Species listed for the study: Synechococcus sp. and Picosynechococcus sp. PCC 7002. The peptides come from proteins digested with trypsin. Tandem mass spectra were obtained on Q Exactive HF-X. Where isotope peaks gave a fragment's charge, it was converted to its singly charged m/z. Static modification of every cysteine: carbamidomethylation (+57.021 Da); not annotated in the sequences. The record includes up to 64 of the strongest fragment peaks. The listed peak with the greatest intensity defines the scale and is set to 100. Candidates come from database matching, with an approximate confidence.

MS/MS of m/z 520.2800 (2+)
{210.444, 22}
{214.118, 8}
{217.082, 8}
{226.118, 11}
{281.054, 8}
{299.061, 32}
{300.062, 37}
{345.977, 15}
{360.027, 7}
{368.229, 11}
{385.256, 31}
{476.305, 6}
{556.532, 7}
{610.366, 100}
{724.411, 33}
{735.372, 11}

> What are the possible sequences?
1. ESVNPQPLR [almost certain]

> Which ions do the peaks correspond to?
- 214.118: int. VN
- 217.082: b2
- 226.118: int. PQ
- 368.229: y3-NH3
- 385.256: y3
- 610.366: y5
- 724.411: y6

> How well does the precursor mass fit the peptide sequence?
The calculated m/z is 520.2802, so the error is -0.3 ppm.

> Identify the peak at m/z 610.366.
mz=610.366; ion=y5; description=the last 5 residues (PQPLR), charge 1+

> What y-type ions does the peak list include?
y3, y5 and y6.

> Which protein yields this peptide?
Carboxysome shell protein CcmK (ccmK, O30709, Picosynechococcus sp.), residues 102 to 110.